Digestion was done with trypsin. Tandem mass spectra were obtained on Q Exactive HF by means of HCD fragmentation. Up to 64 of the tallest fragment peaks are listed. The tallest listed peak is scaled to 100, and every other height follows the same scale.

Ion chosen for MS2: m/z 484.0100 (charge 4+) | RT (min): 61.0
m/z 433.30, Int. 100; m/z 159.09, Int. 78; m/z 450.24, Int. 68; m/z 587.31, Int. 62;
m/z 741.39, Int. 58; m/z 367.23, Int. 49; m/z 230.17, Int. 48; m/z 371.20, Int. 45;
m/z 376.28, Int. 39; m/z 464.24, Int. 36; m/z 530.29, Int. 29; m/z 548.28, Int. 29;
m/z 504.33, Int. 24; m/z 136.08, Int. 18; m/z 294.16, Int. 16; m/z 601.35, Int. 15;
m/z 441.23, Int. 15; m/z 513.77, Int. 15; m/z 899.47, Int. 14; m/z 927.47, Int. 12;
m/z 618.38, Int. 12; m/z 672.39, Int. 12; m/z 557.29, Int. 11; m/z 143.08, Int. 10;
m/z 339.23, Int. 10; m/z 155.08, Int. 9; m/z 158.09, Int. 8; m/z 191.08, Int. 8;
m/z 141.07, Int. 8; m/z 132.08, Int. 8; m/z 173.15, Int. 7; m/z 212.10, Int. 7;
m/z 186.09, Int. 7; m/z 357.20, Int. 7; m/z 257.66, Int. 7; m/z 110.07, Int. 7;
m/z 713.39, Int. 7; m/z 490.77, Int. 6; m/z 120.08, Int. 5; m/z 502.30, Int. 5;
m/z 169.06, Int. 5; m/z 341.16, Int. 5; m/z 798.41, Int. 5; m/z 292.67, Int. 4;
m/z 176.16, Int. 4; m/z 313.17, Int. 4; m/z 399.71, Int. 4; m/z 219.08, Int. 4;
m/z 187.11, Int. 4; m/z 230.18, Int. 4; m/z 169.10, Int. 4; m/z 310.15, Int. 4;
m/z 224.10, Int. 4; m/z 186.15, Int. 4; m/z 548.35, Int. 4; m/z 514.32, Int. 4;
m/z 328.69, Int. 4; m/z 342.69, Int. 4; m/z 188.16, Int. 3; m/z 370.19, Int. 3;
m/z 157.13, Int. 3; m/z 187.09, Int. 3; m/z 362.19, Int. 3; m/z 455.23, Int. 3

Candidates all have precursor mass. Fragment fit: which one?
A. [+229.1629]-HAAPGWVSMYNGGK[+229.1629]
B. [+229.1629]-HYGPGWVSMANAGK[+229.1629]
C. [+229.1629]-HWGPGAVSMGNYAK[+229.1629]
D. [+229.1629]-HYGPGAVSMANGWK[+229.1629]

Candidate B: [+229.1629]-HYGPGWVSMANAGK[+229.1629]. Totals of matched b and y ions: 3 for A, 15 for B, 2 for C and 8 for D.

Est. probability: 99%
Annotation: 110.07 [Imm-H], 136.08 [Imm-Y], 155.08 [int GP], 158.09 [int AN-28], 159.09 [Imm-W], 169.10 [int VS-18], 186.09 [int AN], 187.11 [int VS], 191.08 [int SM-28], 212.10 [int GPG], 219.08 [int SM], 230.17 [cleaved tag], 294.16 [b3^2], 339.23 [a1], 341.16 [int PGW], 342.69 [b4^2], 362.19 [b5-18^2], 367.23 [b1], 371.20 [b5^2], 376.28 [y1], 433.30 [y2], 455.23 [b6-18^2], 464.24 [b6^2], 502.30 [a2], 504.33 [y3], 513.77 [b7^2], 530.29 [b2], 548.28 [b8-18^2], 557.29 [b8^2], 587.31 [b3], 601.35 [y4-17], 618.38 [y4], 672.39 [y5-17], 713.39 [a5], 741.39 [b5], 899.47 [a6], 927.47 [b6]